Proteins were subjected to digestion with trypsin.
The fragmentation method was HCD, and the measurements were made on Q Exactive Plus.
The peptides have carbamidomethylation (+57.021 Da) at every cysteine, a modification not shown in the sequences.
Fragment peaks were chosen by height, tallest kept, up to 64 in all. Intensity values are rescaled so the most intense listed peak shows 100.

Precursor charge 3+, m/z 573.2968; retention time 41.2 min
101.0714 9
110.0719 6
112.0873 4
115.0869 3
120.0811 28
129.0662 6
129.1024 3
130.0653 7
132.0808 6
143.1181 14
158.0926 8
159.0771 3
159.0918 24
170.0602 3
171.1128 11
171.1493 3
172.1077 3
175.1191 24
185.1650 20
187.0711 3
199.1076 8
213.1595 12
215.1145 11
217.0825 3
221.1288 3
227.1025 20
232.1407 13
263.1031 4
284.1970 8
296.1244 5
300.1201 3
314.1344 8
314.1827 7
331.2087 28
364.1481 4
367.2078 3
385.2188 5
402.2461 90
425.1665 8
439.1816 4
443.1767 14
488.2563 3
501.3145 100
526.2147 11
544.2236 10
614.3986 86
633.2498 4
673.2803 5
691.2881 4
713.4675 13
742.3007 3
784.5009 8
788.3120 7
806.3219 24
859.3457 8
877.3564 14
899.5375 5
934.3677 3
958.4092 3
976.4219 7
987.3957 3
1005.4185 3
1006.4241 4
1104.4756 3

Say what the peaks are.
{"175.1191": "y1 +R", "232.1407": "y2 +G", "331.2087": "y3 +V", "402.2461": "y4 +A", "501.3145": "y5 +V", "614.3986": "y6 +L", "713.4675": "y7 +V", "784.5009": "y8 +A", "899.5375": "y9 +D", "129.0662": "b2 +GA", "1005.4185": "b10", "1104.4756": "b11 +V", "158.0926": "y1-17", "215.1145": "y2-17", "314.1827": "y3-17", "385.2188": "y4-17", "101.0714": "a2", "143.1181": "int(AV-28)", "159.0771": "int(DA-28)", "171.1128": "int(AV)", "185.1650": "int(VL-28)", "187.0711": "int(DA)", "199.1076": "int(PE-28)", "213.1595": "int(VL)", "217.0825": "int(ES)", "227.1025": "int(PE)", "263.1031": "int(FD)", "284.1970": "int(AVL)", "296.1244": "int(PES-18)", "314.1344": "int(PES)", "364.1481": "int(TFD)", "443.1767": "int(PESE)", "544.2236": "int(PESET)", "112.0873": "Imm-R-17", "120.0811": "Imm-F", "1006.4241": "b10 iso1"}

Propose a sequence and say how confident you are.
GAPESETFDAVLVAVGR (confidence 0.99)

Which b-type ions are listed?
b2, b10 and b11.

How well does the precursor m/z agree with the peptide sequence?
The expected m/z is 573.2967, making the error +0.2 ppm.